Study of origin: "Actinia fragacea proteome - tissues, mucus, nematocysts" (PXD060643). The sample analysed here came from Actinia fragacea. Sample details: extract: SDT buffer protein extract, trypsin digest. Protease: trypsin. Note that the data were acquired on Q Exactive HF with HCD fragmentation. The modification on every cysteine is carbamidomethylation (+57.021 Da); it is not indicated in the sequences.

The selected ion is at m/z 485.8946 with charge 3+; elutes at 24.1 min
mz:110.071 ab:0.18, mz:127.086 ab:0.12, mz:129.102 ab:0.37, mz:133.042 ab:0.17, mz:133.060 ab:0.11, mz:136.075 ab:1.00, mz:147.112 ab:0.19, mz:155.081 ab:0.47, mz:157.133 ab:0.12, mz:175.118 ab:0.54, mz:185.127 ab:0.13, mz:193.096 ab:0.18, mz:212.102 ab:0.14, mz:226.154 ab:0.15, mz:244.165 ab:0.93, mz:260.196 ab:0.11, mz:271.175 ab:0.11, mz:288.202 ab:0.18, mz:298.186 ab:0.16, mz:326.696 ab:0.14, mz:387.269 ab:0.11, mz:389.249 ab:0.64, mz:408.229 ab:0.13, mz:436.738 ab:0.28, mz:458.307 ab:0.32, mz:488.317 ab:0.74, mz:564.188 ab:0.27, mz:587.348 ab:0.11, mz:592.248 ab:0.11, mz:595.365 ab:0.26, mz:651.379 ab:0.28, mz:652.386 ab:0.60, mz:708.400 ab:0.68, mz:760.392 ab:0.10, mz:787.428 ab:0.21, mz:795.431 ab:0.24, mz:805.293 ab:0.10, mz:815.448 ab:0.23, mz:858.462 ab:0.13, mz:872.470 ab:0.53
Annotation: y1 +R = 175.118, y2 +L = 288.202, y3 +T = 389.249, y4 +V = 488.317, y5 +Y = 651.379, y6 +G = 708.400, y7 +S = 795.431, b4 = 564.188, b7 +PSG = 805.293, y2-NH3 = 271.175, a1 = 133.042, immonium Y = 136.075
Proposed sequence: CKDCPSGYVTLR
Posterior probability: 99%
Modifications: only the fixed ones
Monoisotopic mass: 1454.6646 Da
Error: -1.8 ppm
Intensity explained: 43%
Bonds covered: 8 of 11
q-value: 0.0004
Observed mass: 1454.662 Da
Residues the ladder does not order: C1-C4